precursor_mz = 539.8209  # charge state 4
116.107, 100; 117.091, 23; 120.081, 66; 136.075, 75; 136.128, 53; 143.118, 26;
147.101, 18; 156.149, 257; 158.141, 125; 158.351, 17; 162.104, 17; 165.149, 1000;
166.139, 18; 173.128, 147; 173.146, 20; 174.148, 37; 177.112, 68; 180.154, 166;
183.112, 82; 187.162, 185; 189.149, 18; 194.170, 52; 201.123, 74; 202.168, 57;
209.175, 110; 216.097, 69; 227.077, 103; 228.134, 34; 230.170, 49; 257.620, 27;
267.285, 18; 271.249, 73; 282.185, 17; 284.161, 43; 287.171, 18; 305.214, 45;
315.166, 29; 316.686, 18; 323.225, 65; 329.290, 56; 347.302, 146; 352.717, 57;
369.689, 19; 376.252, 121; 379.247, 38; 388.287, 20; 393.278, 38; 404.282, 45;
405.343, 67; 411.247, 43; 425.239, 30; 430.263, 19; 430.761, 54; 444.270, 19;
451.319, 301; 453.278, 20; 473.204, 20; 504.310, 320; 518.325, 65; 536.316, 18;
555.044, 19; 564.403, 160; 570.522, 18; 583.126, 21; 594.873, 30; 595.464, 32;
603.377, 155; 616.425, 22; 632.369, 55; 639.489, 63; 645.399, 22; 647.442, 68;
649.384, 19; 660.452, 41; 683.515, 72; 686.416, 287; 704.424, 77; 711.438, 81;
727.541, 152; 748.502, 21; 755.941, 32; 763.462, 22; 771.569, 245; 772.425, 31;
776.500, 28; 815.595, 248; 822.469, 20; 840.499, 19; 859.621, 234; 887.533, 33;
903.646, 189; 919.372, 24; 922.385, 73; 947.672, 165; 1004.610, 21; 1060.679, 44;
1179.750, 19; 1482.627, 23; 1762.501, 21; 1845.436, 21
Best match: [TMTpro]-AQVTVTVSGAVQM[Oxidation]LK[TMTpro]
Match probability: 0.99
Competing matches: none close
Elemental formula: C82[13C]14H168N20[15N]4O28S | Theoretical neutral mass: 2155.2532 Da | Bond coverage: 7 of 14 | Observed mass: 2155.254 Da | Order taken from the database: V5-Q12
Assignments: 305.214 (tag ion) | 376.252 (b_1) | 451.319 (y_1) | 504.310 (b_2) | 564.403 (y_2) | 603.377 (b_3) | 647.442 (y_3-CH4SO) | 686.416 (b_4-H2O) | 704.424 (b_4) | 711.438 (y_3) | 822.469 (y_4-NH3)

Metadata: Proteolytic enzyme: trypsin. Mass spectrometer: Orbitrap Exploris 480. Where isotope peaks gave a fragment's charge, it was converted to its singly charged m/z.